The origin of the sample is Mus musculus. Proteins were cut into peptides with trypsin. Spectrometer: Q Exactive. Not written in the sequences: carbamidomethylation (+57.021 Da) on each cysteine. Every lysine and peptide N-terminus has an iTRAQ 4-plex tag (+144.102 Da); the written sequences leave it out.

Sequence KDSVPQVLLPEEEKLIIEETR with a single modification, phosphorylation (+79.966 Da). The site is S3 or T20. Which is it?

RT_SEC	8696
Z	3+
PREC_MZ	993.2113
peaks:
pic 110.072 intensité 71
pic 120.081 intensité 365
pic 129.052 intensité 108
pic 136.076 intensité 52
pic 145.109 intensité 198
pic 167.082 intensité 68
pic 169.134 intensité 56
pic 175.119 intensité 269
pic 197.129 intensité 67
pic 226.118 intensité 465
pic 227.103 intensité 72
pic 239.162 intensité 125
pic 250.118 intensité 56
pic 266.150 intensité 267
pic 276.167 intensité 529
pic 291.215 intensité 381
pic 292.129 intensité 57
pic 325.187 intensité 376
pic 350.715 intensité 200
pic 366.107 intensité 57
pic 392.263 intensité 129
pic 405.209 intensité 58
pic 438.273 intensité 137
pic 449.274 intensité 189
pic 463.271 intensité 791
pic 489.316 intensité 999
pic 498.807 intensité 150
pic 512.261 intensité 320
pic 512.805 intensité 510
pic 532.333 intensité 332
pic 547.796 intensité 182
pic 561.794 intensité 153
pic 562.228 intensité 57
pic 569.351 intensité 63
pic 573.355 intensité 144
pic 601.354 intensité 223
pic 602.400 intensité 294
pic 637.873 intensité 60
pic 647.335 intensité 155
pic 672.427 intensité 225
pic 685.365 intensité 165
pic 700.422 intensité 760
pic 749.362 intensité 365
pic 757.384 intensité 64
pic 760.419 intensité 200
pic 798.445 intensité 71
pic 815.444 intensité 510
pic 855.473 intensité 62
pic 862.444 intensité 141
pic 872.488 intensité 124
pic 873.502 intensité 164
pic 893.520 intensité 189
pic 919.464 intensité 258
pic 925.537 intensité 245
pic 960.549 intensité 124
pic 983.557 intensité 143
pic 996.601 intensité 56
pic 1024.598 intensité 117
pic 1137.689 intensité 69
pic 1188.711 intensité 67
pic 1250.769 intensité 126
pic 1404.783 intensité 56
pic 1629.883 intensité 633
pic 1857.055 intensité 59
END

S3 is the modified position, so the peptide reads KDS[Phospho]VPQVLLPEEEKLIIEETR. On the basis of y_2+ at 276.167, y_12++ at 815.444 and y_12+ at 1629.883, the site that fits is S3, not T20.

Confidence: 99%
Ion assignments: 175.119 y_1+ | 276.167 y_2+ | 405.209 y_3+ | 647.335 y_5+ | 760.419 y_6+ | 873.502 y_7+ | 573.355 y_8++ | 637.873 y_9++ | 1629.883 y_12+ | 815.444 y_12++ | 532.333 b_2+ | 512.261 b_6++ | 561.794 b_7++ | 601.354 b_3-H3PO4+ | 700.422 b_4-H3PO4+ | 350.715 b_4-H3PO4++ | 925.537 b_6-H3PO4+ | 463.271 b_6-H3PO4++ | 1024.598 b_7-H3PO4+ | 512.805 b_7-H3PO4++ | 1137.689 b_8-H3PO4+ | 569.351 b_8-H3PO4++ | 1250.769 b_9-H3PO4+ | 960.549 precursor-H3PO4+++ | 169.134 internal-VP-CO | 197.129 internal-VP | 226.118 internal-PQ | 227.103 internal-PE | 325.187 internal-VPQ | 438.273 internal-PQVL | 757.384 internal-PEEEK | 145.109 tag ion